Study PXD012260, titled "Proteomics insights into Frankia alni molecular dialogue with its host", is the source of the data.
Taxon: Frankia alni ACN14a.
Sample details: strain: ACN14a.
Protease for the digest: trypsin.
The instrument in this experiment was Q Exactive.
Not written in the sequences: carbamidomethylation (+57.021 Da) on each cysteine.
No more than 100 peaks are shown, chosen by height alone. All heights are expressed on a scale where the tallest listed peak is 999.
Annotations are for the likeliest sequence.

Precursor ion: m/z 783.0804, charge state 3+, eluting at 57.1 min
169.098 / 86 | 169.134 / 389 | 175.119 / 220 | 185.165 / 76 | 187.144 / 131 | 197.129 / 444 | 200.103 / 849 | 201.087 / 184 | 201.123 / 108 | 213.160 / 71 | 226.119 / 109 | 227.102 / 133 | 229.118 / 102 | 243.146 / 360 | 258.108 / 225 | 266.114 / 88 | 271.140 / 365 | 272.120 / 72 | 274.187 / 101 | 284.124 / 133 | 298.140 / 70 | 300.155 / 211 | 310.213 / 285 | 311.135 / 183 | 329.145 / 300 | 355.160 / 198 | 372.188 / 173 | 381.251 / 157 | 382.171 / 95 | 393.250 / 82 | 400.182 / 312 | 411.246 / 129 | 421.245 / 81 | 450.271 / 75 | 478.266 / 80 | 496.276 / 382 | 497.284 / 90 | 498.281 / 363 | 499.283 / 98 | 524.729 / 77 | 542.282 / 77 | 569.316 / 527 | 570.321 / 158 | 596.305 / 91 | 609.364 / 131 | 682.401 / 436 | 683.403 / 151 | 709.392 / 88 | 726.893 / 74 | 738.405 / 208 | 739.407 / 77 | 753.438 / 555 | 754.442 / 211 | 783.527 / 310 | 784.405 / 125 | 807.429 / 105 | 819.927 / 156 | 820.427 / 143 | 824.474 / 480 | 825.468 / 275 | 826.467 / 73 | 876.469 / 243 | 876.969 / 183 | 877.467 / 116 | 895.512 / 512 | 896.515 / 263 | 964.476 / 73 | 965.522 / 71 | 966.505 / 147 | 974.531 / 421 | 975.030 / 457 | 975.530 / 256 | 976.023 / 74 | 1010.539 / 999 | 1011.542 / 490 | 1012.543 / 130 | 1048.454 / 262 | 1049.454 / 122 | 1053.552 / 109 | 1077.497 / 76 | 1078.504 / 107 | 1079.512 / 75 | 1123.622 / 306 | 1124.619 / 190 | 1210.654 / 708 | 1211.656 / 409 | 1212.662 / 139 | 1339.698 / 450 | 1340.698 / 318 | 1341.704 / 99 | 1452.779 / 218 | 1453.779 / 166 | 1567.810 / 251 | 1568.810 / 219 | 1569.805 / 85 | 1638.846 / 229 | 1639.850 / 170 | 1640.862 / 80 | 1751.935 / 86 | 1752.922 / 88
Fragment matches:
- y1+ +R, 175.119
- y2+ +V, 274.187
- y3+ +H, 411.246
- y4+ +S, 498.281
- y5+ +A, 569.316
- y6+ +L, 682.401
- y7+ +A, 753.438
- y8+ +A, 824.474
- y9+ +A, 895.512
- y10+ +D, 1010.539
- y11+ +I, 1123.622
- y12+ +S, 1210.654
- y13+ +E, 1339.698
- y14+ +L, 1452.779
- y14++, 726.893
- y15+ +D, 1567.810
- y16+ +A, 1638.846
- y16++, 819.927
- y17+ +L, 1751.935
- y17++, 876.469
- y19++ +PV, 974.531
- b3+ +AAG, 200.103
- b4+ +A, 271.140
- b5+ +E, 400.182
- b7+ +PV, 596.305
- b8+ +L, 709.392
- y19-H2O++, 965.522
- b5-H2O+, 382.171
- a4+, 243.146
- a5+, 372.188
- internal PV-CO, 169.134
- internal VL-CO, 185.165
- internal PV, 197.129
- internal AE, 201.087
- internal SI, 201.123
- internal VL, 213.160
- internal EP, 227.102
- internal DL, 229.118
- internal GAE, 258.108
- internal AEP, 298.140
- internal LAD, 300.155
- internal PVL, 310.213
- internal AGAE, 329.145
- internal GAEP, 355.160
- internal PVLA, 381.251
- internal PVLAD, 496.276
- internal PVLADL, 609.364
- internal PVLAD isotope, 497.284
- y4+ isotope, 499.283
- y5+ isotope, 570.321
- y6+ isotope, 683.403
- y7+ isotope, 754.442
- y16++ isotope, 820.427
- y17++ isotope, 876.969
- y17++ 2nd isotope, 877.467
- y9+ isotope, 896.515
- y19++ isotope, 975.030
- y19++ 2nd isotope, 975.530
- y19++ 3rd isotope, 976.023
- y10+ isotope, 1011.542
- y10+ 2nd isotope, 1012.543
- y11+ isotope, 1124.619
- y12+ isotope, 1211.656
- y12+ 2nd isotope, 1212.662
- y13+ isotope, 1340.698
- y13+ 2nd isotope, 1341.704
- y14+ isotope, 1453.779
- y15+ isotope, 1568.810
- y15+ 2nd isotope, 1569.805
- y16+ isotope, 1639.850
- y16+ 2nd isotope, 1640.862
Likeliest peptide: AAGAEPVLADLESIDAAALASHVR [0.99]
Error: +0.6 ppm | Matched intensity: 84% | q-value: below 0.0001 | From protein: NAD(P)-binding domain-containing protein (FRAAL4276, Q0RHV5) | Position in protein: 42-65 | Species: Frankia alni | Observed mass: 2346.219 Da